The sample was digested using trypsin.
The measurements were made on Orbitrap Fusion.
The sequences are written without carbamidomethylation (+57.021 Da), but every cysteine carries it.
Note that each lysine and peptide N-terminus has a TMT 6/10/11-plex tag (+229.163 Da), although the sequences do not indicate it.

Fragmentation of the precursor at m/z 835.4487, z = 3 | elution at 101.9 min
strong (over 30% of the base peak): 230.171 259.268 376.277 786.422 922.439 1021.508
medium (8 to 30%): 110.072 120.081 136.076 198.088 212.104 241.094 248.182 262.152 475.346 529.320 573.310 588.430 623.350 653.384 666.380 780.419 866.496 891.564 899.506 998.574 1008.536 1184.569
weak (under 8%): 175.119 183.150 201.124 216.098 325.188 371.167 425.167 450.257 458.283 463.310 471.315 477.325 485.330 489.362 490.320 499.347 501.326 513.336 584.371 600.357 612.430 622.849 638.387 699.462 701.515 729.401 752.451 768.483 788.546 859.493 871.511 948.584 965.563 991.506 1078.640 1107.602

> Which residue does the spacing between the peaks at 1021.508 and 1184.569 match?
For a gap of 163.061, the match is tyrosine (Y), with residue mass 163.063.

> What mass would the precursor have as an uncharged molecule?
Neutral mass: 2503.324 Da; formula: (m/z − 1.00728) × 3.

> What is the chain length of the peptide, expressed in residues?
18 amino acid residues.

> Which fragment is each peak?
376.277 [y_1 +K], 475.346 [y_2 +V], 588.430 [y_3 +L], 701.515 [y_4 +L], 788.546 [y_5 +S], 458.283 [b_2 +EV], 573.310 [b_3 +D], 922.439 [b_6 +FSD], 1021.508 [b_7 +V], 1184.569 [b_8 +Y], 120.081 [Imm-F], 136.076 [Imm-Y], 230.171 [cleaved tag]

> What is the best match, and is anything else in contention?
  EVDFSDVYFEAGQSLLVK: near certain

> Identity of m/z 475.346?
The ion y_2 gives the peak at m/z 475.346; it corresponds to the last 2 residues (VK), charge 1+.

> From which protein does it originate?
ABC transporter glutamine-binding protein GlnH (glnH, O34563), residues 126 to 143.

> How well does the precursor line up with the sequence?
Since the calculated m/z is 835.4490, the error works out to -0.4 ppm.

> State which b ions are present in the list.
b2, b3, b6, b7 and b8.